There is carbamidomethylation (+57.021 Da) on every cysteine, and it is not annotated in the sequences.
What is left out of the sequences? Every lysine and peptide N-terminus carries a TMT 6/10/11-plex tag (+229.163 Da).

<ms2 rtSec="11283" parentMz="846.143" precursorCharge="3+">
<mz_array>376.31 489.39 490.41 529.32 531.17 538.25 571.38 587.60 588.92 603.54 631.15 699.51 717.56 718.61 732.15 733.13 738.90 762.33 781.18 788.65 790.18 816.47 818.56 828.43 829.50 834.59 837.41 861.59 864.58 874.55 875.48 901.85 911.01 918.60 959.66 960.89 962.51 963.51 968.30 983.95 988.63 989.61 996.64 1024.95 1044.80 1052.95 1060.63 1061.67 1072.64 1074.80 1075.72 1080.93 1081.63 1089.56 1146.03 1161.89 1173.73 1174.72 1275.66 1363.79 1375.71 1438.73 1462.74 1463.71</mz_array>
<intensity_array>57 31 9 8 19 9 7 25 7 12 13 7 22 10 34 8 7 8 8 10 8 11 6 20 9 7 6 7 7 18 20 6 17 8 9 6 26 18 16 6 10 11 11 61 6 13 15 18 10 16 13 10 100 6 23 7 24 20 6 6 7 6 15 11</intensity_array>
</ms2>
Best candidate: IMESLAWLSDSPLFDLIK
How sure: 0.99
Modified residues: only the fixed ones
Backbone bonds with an ion: 12 of 17
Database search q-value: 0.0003
Protein match: Retinoblastoma-associated protein (RB1, P06400)
Residues: 557-574
Peak labels:
376.31	y(1)+
489.39	y(2)+
490.41	y(2)+ iso1
587.60	b(8)++
603.54	b(3)+
631.15	b(9)++
699.51	y(4)-H2O+
717.56	y(4)+
718.61	y(4)+ iso1
732.15	b(11)++
738.90	y(11)++
864.58	y(5)+
874.55	b(6)+
968.30	b(15)++
1024.95	b(16)++
1060.63	b(7)+
1074.80	y(7)+
1075.72	y(7)+ iso1
1161.89	y(8)+
1173.73	b(8)+
1174.72	b(8)+ iso1
1363.79	y(10)+
1375.71	b(10)+
1462.74	b(11)+
1463.71	b(11)+ iso1

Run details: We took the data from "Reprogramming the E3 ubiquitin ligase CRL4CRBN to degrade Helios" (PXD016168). organism=Homo sapiens. Sample conditions: run type: fraction series; strain: Jurkat; material: cells; health: T-cell acute lymphoblastic leukemia cell line; time: 4 hours; tmt channels: vehicle (DMSO) x3, ALV1 1 µM, ALV2 1 µM; fraction: 23. Digested with trypsin. Acquired on Orbitrap Fusion Lumos with CID. The fragment scans are low resolution (about ±0.5 m/z).